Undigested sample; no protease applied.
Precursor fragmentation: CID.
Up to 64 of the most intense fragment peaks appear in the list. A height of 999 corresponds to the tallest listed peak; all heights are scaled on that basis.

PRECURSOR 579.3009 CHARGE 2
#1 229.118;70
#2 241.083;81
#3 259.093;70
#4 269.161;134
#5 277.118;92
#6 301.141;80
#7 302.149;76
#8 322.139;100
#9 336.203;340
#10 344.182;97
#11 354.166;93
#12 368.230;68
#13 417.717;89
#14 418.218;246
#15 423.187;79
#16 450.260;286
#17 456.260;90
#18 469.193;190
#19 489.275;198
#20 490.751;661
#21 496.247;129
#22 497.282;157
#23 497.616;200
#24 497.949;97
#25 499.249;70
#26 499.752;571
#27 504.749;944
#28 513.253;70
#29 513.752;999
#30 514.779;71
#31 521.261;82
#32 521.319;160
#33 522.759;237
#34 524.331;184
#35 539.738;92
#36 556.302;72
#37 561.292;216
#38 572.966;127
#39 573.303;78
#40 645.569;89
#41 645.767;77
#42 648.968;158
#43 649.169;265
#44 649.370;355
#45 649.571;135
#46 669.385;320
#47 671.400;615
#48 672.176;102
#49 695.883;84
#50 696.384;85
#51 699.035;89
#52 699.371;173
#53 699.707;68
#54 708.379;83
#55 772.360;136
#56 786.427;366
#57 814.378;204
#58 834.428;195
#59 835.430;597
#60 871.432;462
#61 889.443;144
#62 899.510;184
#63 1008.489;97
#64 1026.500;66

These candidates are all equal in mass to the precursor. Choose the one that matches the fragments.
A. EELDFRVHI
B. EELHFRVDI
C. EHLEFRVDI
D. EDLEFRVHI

(A)

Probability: 99%
Ion assignments:
* 269.161 = y2
* 368.230 = y3
* 524.331 = y4
* 671.400 = y5
* 336.203 = y5 2+
* 786.427 = y6
* 899.510 = y7
* 450.260 = y7 2+
* 514.779 = y8 2+
* 259.093 = b2
* 889.443 = b7
* 1026.500 = b8
* 513.752 = b8 2+
* 241.083 = b2-H2O
* 354.166 = b3-H2O
* 469.193 = b4-H2O
* 772.360 = b6-H2O
* 871.432 = b7-H2O
* 1008.489 = b8-H2O
* 504.749 = b8-H2O 2+
* 344.182 = a3
* 229.118 = int LD